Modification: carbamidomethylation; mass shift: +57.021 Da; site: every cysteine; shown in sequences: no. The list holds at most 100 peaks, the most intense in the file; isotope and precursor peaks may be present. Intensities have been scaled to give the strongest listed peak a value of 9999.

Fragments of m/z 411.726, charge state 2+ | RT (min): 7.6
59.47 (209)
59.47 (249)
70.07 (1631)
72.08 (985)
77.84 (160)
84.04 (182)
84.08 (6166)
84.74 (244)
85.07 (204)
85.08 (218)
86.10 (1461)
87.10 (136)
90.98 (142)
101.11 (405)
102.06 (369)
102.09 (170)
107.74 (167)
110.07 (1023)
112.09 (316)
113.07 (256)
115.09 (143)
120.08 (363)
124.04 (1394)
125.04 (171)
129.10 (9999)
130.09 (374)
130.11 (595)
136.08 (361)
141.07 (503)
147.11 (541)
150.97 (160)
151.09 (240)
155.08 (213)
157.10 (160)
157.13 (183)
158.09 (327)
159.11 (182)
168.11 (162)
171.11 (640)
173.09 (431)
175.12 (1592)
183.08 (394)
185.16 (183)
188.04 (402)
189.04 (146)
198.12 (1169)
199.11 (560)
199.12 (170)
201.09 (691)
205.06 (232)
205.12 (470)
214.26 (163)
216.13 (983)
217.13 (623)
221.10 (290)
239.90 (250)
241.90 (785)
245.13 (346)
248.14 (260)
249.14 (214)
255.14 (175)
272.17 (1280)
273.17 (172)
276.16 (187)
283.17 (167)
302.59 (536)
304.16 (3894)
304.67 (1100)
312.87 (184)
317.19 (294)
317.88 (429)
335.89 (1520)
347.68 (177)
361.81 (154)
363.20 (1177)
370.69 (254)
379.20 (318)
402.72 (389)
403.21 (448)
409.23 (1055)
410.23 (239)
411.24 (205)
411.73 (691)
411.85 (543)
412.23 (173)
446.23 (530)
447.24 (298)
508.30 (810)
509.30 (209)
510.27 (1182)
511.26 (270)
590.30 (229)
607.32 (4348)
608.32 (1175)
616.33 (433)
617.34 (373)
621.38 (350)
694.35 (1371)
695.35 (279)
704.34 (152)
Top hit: KSPFSTR
Match probability: 99%
Calculated mass: 821.4396 Da | Intensity explained: 44% | Bonds covered: 6 of 6 | Species: Aspergillus brasiliensis
Peak assignments: immonium P (70.07), immonium K-NH3 (84.08), immonium K-NH3 isotope (85.08), a(1) (101.11), immonium R-NH3 (112.09), immonium F (120.08), y(1)-NH3 (158.09), y(1) (175.12), b(2)-H2O (198.12), b(2)-NH3 (199.11), b(2)-H2O isotope (199.12), b(2) (216.13), y(2) (276.16), y(5)^2+ (304.16), y(5)^2+ isotope (304.67), y(6)^2+ (347.68), y(3) (363.20), precursor-H2O^2+ (402.72), precursor-NH3^2+ (403.21), precursor^2+ (411.73), precursor^2+ isotope (412.23), y(4) (510.27), y(5)-NH3 (590.30), y(5) (607.32), y(5) isotope (608.32), y(6) (694.35)

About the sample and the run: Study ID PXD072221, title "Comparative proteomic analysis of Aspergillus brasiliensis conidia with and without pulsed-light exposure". The sample was prepared from Aspergillus brasiliensis CBS 101740. Sample details: strain: CBS 101740; material: conidia; treatment: untreated control; dose: 0 J/cm2. Protease: trypsin. For these measurements the instrument was Q Exactive HF.